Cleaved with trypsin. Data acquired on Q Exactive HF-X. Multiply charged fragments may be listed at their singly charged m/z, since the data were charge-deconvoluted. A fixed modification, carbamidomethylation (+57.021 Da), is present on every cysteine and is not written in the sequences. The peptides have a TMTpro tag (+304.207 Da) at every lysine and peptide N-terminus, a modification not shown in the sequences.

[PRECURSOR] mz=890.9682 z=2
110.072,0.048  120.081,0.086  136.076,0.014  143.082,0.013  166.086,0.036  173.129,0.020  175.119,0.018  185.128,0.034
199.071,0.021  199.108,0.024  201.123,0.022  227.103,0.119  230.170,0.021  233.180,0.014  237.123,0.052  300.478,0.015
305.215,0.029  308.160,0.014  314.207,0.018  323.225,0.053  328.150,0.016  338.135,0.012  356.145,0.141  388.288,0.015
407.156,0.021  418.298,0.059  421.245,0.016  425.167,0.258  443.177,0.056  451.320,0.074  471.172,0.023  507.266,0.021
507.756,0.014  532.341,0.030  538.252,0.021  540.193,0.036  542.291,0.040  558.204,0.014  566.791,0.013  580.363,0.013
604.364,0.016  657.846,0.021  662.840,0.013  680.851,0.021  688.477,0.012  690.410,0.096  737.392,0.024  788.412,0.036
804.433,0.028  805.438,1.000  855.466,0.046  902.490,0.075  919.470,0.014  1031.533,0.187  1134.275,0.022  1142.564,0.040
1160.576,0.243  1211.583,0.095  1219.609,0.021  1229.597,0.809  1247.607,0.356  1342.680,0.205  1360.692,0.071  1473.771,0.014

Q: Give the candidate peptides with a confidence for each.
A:
* LNGTDPEESILAAF: 99%

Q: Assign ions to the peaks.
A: 120.081: imm. F, 143.082: int(AA), 166.086: y1, 173.129: int(SI-CO), 185.128: int(LA), 199.108: int(PE-CO), 201.123: int(SI), 227.103: int(PE), 237.123: y2, 305.215: intact tag, 308.160: y3, 314.207: int(SIL), 338.135: int(PEE-H2O), 356.145: int(PEE), 418.298: b1, 421.245: y4, 443.177: int(TDPE), 471.172: int(DPEE), 532.341: b2, 690.410: b4, 788.412: b5-NH3, 805.438: b5, 902.490: b6, 1031.533: b7, 1142.564: b8-H2O, 1160.576: b8, 1219.609: a9, 1229.597: b9-H2O, 1247.607: b9, 1342.680: b10-H2O, 1360.692: b10, 1473.771: b11